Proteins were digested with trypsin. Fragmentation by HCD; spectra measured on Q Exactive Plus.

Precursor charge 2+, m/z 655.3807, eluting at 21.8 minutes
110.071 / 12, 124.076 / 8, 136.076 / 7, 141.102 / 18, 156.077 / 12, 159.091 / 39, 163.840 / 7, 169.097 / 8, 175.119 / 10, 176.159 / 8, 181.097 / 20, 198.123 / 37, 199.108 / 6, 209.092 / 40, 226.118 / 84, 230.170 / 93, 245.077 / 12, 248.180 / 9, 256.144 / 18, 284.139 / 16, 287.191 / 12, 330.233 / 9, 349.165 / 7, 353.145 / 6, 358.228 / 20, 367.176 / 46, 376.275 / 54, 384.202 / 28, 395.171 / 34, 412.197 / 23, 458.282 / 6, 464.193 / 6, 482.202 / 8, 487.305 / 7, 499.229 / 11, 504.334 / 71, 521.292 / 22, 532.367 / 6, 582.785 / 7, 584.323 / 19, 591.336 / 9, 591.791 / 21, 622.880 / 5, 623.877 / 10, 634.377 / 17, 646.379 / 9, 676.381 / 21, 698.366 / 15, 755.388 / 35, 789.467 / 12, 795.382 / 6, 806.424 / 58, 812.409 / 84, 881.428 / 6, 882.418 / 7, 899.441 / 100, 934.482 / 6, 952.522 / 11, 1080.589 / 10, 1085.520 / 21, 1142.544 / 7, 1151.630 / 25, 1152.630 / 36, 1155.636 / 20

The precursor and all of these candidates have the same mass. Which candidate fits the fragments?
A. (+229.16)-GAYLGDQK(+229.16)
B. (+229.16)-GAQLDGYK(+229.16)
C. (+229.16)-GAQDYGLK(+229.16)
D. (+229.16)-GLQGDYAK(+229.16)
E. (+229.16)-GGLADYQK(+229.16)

Choice A, (+229.16)-GAYLGDQK(+229.16).

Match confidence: 99%
Peak assignments: tag ion (230.170); y2 (504.334); b6 (806.424); y1 (376.275); b3 (521.292); y4 (676.381); b2 (358.228); b4 (634.377); b1 (287.191); y5 (789.467); y6 (952.522); parent-H2O^2 (646.379); a2 (330.233); y2-NH3 (487.305); imm. Y (136.076); b7 (934.482)